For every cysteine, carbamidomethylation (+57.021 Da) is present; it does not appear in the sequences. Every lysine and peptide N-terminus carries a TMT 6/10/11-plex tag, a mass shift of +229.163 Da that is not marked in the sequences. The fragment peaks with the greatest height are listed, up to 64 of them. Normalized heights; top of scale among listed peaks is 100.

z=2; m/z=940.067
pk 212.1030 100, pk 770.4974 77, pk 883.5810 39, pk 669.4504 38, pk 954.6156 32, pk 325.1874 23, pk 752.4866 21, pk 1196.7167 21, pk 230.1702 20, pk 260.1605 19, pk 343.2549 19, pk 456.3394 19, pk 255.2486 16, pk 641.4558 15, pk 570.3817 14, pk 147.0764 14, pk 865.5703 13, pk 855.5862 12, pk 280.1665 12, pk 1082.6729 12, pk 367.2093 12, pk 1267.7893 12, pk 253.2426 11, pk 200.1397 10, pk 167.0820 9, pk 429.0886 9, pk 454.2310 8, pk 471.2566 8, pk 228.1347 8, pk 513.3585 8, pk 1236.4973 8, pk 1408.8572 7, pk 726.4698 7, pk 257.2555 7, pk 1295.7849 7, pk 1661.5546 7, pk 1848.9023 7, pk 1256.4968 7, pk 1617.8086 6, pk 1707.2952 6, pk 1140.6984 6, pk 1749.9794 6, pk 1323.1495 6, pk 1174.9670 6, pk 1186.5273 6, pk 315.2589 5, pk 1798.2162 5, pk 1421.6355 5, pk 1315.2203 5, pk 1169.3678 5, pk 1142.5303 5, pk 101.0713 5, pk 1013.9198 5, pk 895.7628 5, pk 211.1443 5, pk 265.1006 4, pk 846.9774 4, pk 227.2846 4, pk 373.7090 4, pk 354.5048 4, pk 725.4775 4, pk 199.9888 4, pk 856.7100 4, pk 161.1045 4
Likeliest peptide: LLGGVTIAQGGVLPNIQ
Conf.: almost certain
Modifications: only the fixed ones
Formula: C82[13C]4H148N21[15N]O24
Calculated monoisotopic mass: 1878.1141 Da
Intensity explained: 72%
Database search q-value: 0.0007
Precursor neutral mass: 1878.119 Da
Peak labels: 101.0713 (immonium Q), 147.0764 (y1), 200.1397 (internal NI-28), 211.1443 (internal LP), 212.1030 (internal PN), 228.1347 (internal NI), 230.1702 (tag ion), 260.1605 (y2), 315.2589 (a1), 325.1874 (internal LPN), 343.2549 (b1), 454.2310 (y4-17), 456.3394 (b2), 471.2566 (y4), 513.3585 (b3), 570.3817 (b4), 641.4558 (a5), 669.4504 (b5), 752.4866 (b6-18), 770.4974 (b6), 855.5862 (a7), 865.5703 (b7-18), 883.5810 (b7), 954.6156 (b8), 1082.6729 (b9), 1196.7167 (b11), 1267.7893 (a12), 1295.7849 (b12), 1408.8572 (b13)

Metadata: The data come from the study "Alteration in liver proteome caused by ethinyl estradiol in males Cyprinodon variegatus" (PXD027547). Organism: Cyprinodon variegatus. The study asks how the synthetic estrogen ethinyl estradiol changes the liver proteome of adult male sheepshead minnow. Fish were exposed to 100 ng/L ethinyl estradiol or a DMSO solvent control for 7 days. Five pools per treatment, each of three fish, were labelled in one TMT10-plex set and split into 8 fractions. Recorded for this sample: run type: fraction series; material: liver; sex: male; TMT mix: 5 ethinyl estradiol 100 ng/L pools and 5 solvent control (DMSO) pools; time: 7 days exposure. Peptides were produced with trypsin as the protease. Which instrument? LTQ Orbitrap Elite.